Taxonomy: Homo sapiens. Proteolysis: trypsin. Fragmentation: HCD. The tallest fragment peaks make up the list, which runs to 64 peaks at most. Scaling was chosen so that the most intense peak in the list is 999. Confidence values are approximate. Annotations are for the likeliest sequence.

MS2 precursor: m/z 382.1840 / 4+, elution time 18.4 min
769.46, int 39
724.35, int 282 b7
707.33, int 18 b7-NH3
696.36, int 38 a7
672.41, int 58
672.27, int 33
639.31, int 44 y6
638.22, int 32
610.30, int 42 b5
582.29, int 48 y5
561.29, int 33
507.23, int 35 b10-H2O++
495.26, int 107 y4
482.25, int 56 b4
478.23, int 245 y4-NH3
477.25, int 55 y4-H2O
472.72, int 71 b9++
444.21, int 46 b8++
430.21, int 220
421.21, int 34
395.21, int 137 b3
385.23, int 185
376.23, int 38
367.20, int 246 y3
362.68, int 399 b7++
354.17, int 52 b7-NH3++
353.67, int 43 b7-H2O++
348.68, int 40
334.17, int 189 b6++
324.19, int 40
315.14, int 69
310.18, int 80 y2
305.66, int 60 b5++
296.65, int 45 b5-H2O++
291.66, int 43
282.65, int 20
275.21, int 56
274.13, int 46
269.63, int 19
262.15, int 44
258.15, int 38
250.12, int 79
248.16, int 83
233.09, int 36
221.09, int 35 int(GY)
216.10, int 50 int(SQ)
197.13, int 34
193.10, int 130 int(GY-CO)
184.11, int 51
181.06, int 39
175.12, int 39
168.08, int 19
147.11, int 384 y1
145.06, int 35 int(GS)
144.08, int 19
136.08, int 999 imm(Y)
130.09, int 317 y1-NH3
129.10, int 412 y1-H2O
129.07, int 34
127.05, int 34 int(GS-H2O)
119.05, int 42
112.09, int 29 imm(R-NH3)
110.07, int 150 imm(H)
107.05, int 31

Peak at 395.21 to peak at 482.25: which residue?
With a residue mass of 87.03, serine (S) matches the gap of 87.04.

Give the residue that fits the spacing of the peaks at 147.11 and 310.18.
The match is tyrosine (Y): gap 163.07, residue mass 163.06.

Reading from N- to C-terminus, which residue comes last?
Lysine [K].

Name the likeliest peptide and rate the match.
RTHSQGGYGSQGYK - 99%

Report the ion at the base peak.
m/z: 136.08 | Ion: imm(Y) | Description: the immonium ion of tyrosine

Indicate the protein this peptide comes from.
Phenylalanine--tRNA ligase alpha subunit (FARSA, Q9Y285), residues 298 to 311.

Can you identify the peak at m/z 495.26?
m/z 495.26 represents y4, namely the last 4 residues (QGYK), charge 1+.